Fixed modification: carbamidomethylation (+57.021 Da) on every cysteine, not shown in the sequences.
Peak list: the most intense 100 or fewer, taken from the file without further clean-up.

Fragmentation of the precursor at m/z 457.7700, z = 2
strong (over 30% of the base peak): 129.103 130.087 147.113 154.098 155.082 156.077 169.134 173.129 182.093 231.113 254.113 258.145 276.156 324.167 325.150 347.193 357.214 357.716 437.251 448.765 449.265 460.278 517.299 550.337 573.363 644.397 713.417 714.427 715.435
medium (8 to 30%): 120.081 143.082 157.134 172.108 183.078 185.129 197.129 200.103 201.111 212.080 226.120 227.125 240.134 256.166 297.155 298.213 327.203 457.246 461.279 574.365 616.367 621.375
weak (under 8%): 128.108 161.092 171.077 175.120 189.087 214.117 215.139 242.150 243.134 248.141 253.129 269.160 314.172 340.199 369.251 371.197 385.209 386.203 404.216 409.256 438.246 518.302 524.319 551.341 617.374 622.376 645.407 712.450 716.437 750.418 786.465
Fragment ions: y1 +K 147.11 | y2 +E 276.16 | y3 +A 347.19 | y4 +L 460.28 | y5 +I 573.36 | y6 +A 644.40 | y7 +A 715.44 | b2 +QA 200.10 | y1-H2O 129.10 | y1-NH3 130.09 | y2-H2O 258.15 | b2-H2O 182.09 | b2-NH3 183.08 | b3-H2O 253.13 | b3-NH3 254.11 | b4-H2O 324.17 | b4-NH3 325.15 | b5-H2O 437.25 | b6-H2O 550.34 | b7-H2O 621.38 | b8-H2O 750.42 | a2 172.11 | parent-H2O²⁺ 448.77 | AA internal 143.08 | AI-CO internal 157.13 | AI internal 185.13 | AAA internal 214.12 | AAI internal 256.17 | AIL internal 298.21 | LAE internal 314.17 | AAAI internal 327.20 | AAIL internal 369.25 | parent-H2O²⁺ 13C 449.27 | y4 13C 461.28 | b6-H2O 13C 551.34 | y5 13C 574.37 | b7-H2O 13C 622.38 | y7 13C 716.44
Possible peptides:
1) QAAAILAEK: very high, 99%
PTMs: none
Precursor error: +2.4 ppm
Intensity explained: 57%
Bonds covered: 7 of 8
Protein: MaeB, NADP-dependent malic enzyme (maeB, Q57DB2)
Observed mass: 913.525 Da
Order taken from the database: Q1-A2
Likely also present: TVPVIQEK/2 at m/z 457.27, with y3 404.22 | y4 517.30 | y5 616.37 | y6 713.42

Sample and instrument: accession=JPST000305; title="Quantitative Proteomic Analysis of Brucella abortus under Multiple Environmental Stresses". Source organism: Brucella abortus. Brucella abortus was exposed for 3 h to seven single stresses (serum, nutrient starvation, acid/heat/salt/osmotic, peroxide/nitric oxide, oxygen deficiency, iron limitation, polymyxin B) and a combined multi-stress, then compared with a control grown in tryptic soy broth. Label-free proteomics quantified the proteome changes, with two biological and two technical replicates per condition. Recorded for this sample: strain: 104-M; material: cells. Digestion protease: trypsin. Tandem mass spectra were obtained on Q Exactive.